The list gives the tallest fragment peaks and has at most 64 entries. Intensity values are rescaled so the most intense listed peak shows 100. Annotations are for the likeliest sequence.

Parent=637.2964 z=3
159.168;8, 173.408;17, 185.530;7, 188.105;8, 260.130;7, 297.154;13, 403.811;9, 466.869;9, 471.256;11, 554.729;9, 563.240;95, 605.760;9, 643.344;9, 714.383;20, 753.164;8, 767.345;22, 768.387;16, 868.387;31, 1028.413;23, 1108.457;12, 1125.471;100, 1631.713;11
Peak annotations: [(767.345, "y(7)"), (868.387, "y(8) +T"), (1028.413, "y(9) +C(+57.02)"), (1125.471, "y(10) +P"), (563.240, "y(10)++"), (643.344, "b(6)"), (714.383, "b(7) +A"), (554.729, "y(10)-NH3++"), (297.154, "b(3)-H2O"), (768.387, "b(8)-NH3"), (188.105, "a(2)")]
Candidate peptides:
#1 NTVITNAAPC(+57.02)TSSQASC(+57.02)K, very likely, 90%
Modifications: carbamidomethylation on C10 and carbamidomethylation on C17 | Molecular formula: C75H128N24O30S2 | Monoisotopic mass: 1908.8670 Da | Precursor error: +0.2 ppm | Intensity explained: 76% | Backbone bonds with an ion: 6 of 17 | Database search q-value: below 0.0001 | Taxon: Ferrimicrobium acidiphilum | Neutral mass: 1908.867 Da | Cleavage: one end was not made by the enzyme | Residues whose order the peaks leave open: N1-N6, S12-K18

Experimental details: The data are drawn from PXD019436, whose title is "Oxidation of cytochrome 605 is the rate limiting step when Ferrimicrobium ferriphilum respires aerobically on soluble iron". In terms of species, the sample is from Ferrimicrobium acidiphilum DSM 19497. Recorded for this sample: strain: DSM 19497; material: cells. Cleavage enzyme: trypsin. The instrument was Orbitrap Fusion, and the fragmentation method was HCD.